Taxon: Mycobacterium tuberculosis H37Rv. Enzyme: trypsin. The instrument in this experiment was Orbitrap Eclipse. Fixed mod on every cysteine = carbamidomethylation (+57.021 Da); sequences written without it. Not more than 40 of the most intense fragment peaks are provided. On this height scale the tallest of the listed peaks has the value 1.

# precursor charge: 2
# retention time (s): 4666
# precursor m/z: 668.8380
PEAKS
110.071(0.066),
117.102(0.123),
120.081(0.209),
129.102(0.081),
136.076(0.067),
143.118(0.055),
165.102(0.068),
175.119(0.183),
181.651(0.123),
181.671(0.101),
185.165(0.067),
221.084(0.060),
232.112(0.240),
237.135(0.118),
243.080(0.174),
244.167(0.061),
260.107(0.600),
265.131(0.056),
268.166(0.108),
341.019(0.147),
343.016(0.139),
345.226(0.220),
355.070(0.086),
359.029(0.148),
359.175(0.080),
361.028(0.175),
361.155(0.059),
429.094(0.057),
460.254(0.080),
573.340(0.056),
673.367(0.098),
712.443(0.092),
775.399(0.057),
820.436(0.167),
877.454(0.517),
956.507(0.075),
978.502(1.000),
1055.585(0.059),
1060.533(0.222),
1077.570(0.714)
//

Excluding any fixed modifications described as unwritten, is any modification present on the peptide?
Negative.

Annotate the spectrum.
F immonium at 120.081, y1+ at 175.119, a2+ at 232.112, b2+ at 260.107, y3+ at 345.226, b3+ at 359.175, int(CVT) at 361.155, y4+ at 460.254, y6+ at 673.367, y7+ at 820.436, y8+ at 877.454, y9+ at 978.502, y10-NH3+ at 1060.533, y10+ at 1077.570

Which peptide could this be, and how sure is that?
#1 VCVTGFNVDAVR [99%]

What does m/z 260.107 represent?
Peak m/z 260.107 -> b2+: the first 2 residues (VC), charge 1+.

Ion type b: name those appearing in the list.
b2 and b3.

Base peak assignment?
The signal at m/z 978.502 corresponds to y9+, namely the last 9 residues (TGFNVDAVR), charge 1+.

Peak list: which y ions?
y1, y3, y4, y6, y7, y8, y9 and y10.